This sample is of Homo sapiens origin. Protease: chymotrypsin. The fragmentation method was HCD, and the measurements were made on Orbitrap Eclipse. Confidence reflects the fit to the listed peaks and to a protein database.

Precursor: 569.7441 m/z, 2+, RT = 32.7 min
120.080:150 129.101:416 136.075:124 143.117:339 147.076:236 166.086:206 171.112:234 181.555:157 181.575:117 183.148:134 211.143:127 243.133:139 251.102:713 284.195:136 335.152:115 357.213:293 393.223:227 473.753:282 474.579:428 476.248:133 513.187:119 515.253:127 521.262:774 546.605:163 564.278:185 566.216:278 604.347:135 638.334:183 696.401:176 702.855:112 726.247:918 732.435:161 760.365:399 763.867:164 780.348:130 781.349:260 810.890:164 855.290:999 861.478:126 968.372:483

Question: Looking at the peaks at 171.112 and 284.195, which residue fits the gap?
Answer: A difference of 113.083 is observed; it matches leucine or isoleucine (L/I), residue mass 113.084.

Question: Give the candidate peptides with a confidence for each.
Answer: GLLEC[Carbamidomethyl]C[Carbamidomethyl]ARC[Carbamidomethyl]
Certainty: 0.99

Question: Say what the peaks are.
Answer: 335.152 -> y2, 566.216 -> y4, 726.247 -> y5, 855.290 -> y6, 968.372 -> y7, 171.112 -> b2, 284.195 -> b3, 143.117 -> a2